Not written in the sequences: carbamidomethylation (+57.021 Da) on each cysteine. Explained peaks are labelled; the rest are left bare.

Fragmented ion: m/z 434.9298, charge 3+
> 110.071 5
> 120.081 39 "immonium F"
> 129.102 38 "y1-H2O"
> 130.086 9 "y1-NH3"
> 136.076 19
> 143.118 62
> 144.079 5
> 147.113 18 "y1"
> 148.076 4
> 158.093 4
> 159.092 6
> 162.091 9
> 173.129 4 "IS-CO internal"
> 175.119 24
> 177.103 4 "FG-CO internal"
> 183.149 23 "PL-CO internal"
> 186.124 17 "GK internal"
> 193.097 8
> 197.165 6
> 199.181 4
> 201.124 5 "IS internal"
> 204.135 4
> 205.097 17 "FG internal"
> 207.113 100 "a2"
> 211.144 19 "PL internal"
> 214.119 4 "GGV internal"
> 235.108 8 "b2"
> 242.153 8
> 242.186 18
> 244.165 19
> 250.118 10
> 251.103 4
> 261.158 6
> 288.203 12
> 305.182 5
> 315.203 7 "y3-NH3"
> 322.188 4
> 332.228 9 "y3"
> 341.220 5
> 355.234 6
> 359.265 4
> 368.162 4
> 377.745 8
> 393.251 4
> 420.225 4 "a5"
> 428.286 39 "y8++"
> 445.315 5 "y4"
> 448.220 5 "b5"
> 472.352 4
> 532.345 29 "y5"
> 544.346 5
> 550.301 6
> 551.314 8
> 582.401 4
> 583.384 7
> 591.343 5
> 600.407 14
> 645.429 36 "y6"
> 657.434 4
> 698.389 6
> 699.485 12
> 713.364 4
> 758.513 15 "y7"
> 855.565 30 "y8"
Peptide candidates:
#1 SFGGVPLISLGKK	high, 98%
Modified residues: none | Molecular formula: C61H103N15O16 | Calculated monoisotopic mass: 1301.7707 Da | Error: -2.4 ppm | Bonds covered: 8 of 12 | Neutral mass: 1301.768 Da

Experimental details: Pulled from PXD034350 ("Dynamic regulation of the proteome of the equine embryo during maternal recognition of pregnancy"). Species sampled: Equus caballus. Sample conditions: material: embryo (conceptus). The peptides come from proteins digested with trypsin. The spectra come from Q Exactive HF, and fragmentation was by HCD.